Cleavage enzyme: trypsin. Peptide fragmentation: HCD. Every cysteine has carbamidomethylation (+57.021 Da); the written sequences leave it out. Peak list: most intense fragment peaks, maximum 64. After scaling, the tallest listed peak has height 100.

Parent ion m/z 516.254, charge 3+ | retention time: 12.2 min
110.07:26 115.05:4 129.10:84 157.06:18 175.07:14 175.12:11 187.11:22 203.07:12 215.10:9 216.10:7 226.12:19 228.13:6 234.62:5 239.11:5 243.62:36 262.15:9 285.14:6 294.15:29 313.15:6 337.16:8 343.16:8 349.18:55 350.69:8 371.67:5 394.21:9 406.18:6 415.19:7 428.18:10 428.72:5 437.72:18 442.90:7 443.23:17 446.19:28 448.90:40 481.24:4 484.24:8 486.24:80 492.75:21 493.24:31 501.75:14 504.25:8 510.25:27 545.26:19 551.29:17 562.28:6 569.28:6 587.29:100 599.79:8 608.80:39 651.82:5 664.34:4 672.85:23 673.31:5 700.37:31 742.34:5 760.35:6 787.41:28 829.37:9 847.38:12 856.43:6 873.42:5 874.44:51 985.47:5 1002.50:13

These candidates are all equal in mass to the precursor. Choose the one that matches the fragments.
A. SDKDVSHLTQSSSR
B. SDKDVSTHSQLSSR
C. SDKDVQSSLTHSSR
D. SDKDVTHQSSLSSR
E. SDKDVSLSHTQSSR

The answer is SDKDVQSSLTHSSR, option C. b and y ions matched: 12 for A, 12 for B, 26 for C, 12 for D and 12 for E.

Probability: 0.99
Fragment annotation:
  110.07 imm H
  175.07 a_2
  175.12 y_1
  187.11 DV-CO internal
  203.07 b_2
  215.10 DV internal
  216.10 QS internal
  228.13 VQ internal
  234.62 y_4-H2O++
  239.11 TH internal
  243.62 y_4++
  262.15 y_2
  285.14 y_5-H2O++
  294.15 y_5++
  313.15 b_3-H2O
  337.16 b_6++
  343.16 DVQ internal
  349.18 y_3
  350.69 y_6++
  371.67 b_7-H2O++
  394.21 y_7++
  415.19 b_8-H2O++
  428.18 b_4-H2O
  428.72 y_8-H2O++
  437.72 y_8++
  446.19 b_4
  448.90 y_12+++
  486.24 y_4
  492.75 y_9-H2O++
  493.24 y_9-NH3++
  501.75 y_9++
  510.25 parent-H2O+++
  545.26 b_5
  551.29 y_10++
  569.28 y_5-H2O
  587.29 y_5
  599.79 b_11++
  608.80 y_11++
  664.34 y_12-NH3++
  672.85 y_12++
  673.31 b_6
  700.37 y_6
  742.34 b_7-H2O
  760.35 b_7
  787.41 y_7
  829.37 b_8-H2O
  847.38 b_8
  856.43 y_8-H2O
  874.44 y_8
  985.47 y_9-NH3
  1002.50 y_9